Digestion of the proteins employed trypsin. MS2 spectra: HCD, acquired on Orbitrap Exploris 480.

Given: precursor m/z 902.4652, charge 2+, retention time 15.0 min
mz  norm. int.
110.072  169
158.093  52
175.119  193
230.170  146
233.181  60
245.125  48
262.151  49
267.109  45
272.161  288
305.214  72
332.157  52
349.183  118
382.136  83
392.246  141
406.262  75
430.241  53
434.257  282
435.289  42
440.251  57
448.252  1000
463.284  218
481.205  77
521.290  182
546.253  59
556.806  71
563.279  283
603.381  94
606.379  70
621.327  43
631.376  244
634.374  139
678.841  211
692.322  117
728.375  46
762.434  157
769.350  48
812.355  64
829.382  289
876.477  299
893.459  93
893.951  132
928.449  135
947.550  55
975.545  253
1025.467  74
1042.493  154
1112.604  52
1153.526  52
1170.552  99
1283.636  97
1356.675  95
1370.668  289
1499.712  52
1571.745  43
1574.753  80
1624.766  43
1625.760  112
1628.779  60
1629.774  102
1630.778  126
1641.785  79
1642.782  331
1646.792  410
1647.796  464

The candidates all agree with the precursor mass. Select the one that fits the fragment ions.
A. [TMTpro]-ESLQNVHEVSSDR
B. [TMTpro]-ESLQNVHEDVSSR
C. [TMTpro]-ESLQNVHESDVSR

The answer is B, [TMTpro]-ESLQNVHEDVSSR.

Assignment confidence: 0.99
Fragment assignments: y4 at 448.252 | b5 at 876.477 | y12 at 1370.668 | y7 at 829.382 | y5 at 563.279 | b1 at 434.257 | b6 at 975.545 | b9 2+ at 678.841 | y1 at 175.119 | b2 at 521.290 | imm H at 110.072 | b4 at 762.434 | y9 at 1042.493 | b3 at 634.374 | y8 at 928.449 | precursor-NH3 2+ at 893.951 | y3 at 349.183 | y6 at 692.322 | y10 at 1170.552 | y11 at 1283.636 | b9 at 1356.675 | precursor-H2O 2+ at 893.459 | HED internal at 382.136 | VHED internal at 481.205 | a1 at 406.262 | y9-NH3 at 1025.467 | cleaved tag at 305.214 | b7 2+ at 556.806 | a3 at 606.379 | y7-NH3 at 812.355 | y5-NH3 at 546.253 | a6 at 947.550 | y4-H2O at 430.241 | b7 at 1112.604 | y10-NH3 at 1153.526 | y1-NH3 at 158.093 | y3-NH3 at 332.157 | y2 at 262.151 | y2-NH3 at 245.125 | b10 2+ at 728.375 | HE internal at 267.109 | b8 2+ at 621.327